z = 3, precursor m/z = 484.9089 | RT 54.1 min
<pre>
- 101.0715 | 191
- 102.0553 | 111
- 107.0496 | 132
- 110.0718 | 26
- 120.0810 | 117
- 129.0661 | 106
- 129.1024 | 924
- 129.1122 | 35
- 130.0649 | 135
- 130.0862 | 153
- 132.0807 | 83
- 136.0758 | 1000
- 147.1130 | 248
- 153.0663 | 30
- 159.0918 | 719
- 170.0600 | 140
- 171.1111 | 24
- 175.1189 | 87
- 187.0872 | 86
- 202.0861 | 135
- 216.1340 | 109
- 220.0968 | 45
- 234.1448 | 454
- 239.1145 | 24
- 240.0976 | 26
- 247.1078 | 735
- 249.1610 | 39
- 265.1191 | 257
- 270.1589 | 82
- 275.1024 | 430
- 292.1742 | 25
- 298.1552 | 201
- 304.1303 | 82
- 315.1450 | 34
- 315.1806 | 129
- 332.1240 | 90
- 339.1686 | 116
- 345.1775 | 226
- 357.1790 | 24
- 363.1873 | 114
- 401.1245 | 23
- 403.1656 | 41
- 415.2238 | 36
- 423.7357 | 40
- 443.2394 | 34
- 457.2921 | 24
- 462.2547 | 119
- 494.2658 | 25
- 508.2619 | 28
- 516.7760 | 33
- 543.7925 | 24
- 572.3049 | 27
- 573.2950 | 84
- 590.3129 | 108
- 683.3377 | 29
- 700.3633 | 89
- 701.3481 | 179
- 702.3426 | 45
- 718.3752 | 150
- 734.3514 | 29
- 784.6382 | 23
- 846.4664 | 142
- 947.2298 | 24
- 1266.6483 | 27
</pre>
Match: EYGAWKQQVESK
Match confidence: firm, 99%
Modifications: none
Molecular formula: C65H97N17O21
Mass error: +0.3 ppm
Cleavages seen: 8 of 11
From protein: Galectin-10 (CLC, Q05315)
Protein positions: 68-79
Protein's organism: Homo sapiens
Neutral mass: 1451.705 Da
Peak assignments: 101.0715: imm. Q; 102.0553: a1; 129.0661: internal GA; 129.1024: y1-H2O; 130.0862: y1-NH3; 136.0758: imm. Y; 147.1130: y1; 159.0918: imm. W; 216.1340: y2-H2O; 234.1448: y2; 265.1191: a2; 275.1024: b2-H2O; 315.1450: internal GAW; 315.1806: internal WK; 332.1240: b3-H2O; 339.1686: internal QVE-H2O; 345.1775: y3-H2O; 357.1790: internal QVE; 363.1873: y3; 415.2238: y7-NH3++; 423.7357: y7++; 443.2394: internal WKQ; 462.2547: y4; 508.2619: y8-NH3++; 516.7760: y8++; 572.3049: y5-H2O; 590.3129: y5; 700.3633: y6-H2O; 701.3481: y6-NH3; 718.3752: y6; 846.4664: y7

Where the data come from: The sample is from Homo sapiens. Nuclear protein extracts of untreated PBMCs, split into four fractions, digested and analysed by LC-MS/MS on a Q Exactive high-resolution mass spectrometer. Recorded for this sample: material: peripheral blood mononuclear cells; treatment: untreated control; extract: nuclear proteins; method: Q Exactive LC-MS/MS. Cleavage enzyme: trypsin. MS/MS fragmentation: HCD.